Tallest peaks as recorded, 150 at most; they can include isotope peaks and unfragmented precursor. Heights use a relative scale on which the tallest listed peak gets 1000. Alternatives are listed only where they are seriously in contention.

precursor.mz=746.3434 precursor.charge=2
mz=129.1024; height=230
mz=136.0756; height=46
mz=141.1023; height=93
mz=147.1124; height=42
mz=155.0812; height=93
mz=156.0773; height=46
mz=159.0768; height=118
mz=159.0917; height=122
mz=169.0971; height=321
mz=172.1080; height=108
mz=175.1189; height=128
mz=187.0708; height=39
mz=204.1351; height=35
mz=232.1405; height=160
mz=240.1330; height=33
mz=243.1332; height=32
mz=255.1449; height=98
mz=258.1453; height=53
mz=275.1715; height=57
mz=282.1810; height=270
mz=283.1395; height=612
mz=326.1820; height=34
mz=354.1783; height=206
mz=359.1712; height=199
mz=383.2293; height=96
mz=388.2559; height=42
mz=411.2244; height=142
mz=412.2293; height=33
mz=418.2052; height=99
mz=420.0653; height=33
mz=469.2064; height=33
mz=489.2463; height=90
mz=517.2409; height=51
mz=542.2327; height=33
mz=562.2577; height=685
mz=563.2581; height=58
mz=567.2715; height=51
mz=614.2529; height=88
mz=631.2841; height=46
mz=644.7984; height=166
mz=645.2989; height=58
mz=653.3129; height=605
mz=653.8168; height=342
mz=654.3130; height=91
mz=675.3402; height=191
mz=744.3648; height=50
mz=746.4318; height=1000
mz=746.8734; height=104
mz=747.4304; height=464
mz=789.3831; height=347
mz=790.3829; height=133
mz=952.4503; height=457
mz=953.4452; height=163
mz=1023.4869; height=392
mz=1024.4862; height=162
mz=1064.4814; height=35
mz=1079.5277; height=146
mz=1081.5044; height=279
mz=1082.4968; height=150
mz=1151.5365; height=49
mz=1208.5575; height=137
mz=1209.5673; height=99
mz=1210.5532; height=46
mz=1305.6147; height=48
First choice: GEPGQAYNIGSGEGR 99%
Theoretical neutral mass: 1490.6750 Da
Precursor error: -1.8 ppm
Share of listed intensity explained: 57%
Protein match: GDP-4-dehydro-6-deoxy-D-mannose reductase (rmd, Q1D1J5)
Location: 226-240
Protein's organism: Myxococcus xanthus
Assignments:
* 175.1189 = y1
* 232.1405 = y2
* 418.2052 = y4
* 562.2577 = y6
* 675.3402 = y7
* 789.3831 = y8
* 952.4503 = y9
* 1023.4869 = y10
* 1151.5365 = y11
* 1208.5575 = y12
* 1305.6147 = y13
* 653.3129 = y13(2+)
* 187.0708 = b2
* 469.2064 = b5
* 567.2715 = y11-H2O(2+)
* 644.7984 = y13-NH3(2+)
* 159.0768 = a2
* 155.0812 = internal-PG
* 240.1330 = internal-IGS-H2O
* 258.1453 = internal-IGS
* 283.1395 = internal-PGQ
* 354.1783 = internal-PGQA
* 517.2409 = internal-PGQAY
* 631.2841 = internal-PGQAYN
* 136.0756 = imm Y
* 563.2581 = y6 isotope
* 645.2989 = y13-NH3(2+) isotope
* 653.8168 = y13(2+) isotope
* 654.3130 = y13(2+) 2nd isotope
* 790.3829 = y8 isotope
* 953.4452 = y9 isotope
* 1024.4862 = y10 isotope
* 1209.5673 = y12 isotope

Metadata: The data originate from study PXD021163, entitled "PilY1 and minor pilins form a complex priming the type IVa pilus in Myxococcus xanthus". The sample originates from Myxococcus xanthus DK 1622. Cells lysed in 2% SLS at 95 °C, reduced (TCEP), alkylated (iodoacetamide), acetone precipitated, trypsin digested, C18 desalted; nanoLC C18 120 min gradient on Q Exactive Plus, data-dependent MS/MS, label-free quantification (iBAQ). The sample: strain: DK1622 derivative. For digestion, trypsin was used.